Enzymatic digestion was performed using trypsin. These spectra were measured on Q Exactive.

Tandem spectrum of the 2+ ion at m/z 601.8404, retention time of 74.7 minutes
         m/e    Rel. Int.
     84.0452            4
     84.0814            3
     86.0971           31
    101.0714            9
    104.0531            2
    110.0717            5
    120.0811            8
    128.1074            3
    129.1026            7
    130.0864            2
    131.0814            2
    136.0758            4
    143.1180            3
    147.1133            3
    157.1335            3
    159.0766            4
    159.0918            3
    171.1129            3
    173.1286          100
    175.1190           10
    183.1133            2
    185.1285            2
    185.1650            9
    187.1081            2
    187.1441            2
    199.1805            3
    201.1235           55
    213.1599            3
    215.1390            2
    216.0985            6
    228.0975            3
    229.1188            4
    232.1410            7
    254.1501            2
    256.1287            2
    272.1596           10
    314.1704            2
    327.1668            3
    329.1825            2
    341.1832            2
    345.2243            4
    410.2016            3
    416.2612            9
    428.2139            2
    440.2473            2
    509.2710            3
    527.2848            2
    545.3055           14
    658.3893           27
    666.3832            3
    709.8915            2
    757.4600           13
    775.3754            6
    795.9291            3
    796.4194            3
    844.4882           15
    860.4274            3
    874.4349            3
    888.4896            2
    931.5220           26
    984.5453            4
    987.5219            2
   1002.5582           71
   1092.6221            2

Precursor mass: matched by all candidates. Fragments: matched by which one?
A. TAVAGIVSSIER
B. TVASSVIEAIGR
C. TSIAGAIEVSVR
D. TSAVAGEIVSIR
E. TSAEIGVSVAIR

B; TVASSVIEAIGR. Per candidate, the matched b and y ions number 3 for A, 11 for B, 1 for C, 2 for D and 1 for E.

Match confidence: 99%
Explained peaks: 84.0452 [E-18 immonium] | 86.0971 [L/I immonium] | 131.0814 [int(AS-28)] | 143.1180 [int(VA-28)] | 157.1335 [int(AI-28)] | 159.0766 [int(AS)] | 171.1129 [int(VA)] | 173.1286 [a2] | 175.1190 [y1] | 183.1133 [b2-18] | 185.1285 [int(AI)] | 185.1650 [int(VI-28)] | 187.1081 [int(SV)] | 201.1235 [b2] | 213.1599 [int(VI)] | 232.1410 [y2] | 254.1501 [b3-18] | 272.1596 [b3] | 314.1704 [int(IEA)] | 341.1832 [b4-18] | 345.2243 [y3] | 416.2612 [y4] | 428.2139 [b5-18] | 527.2848 [b6-18] | 545.3055 [y5] | 757.4600 [y7] | 844.4882 [y8] | 931.5220 [y9] | 984.5453 [y10-18] | 1002.5582 [y10]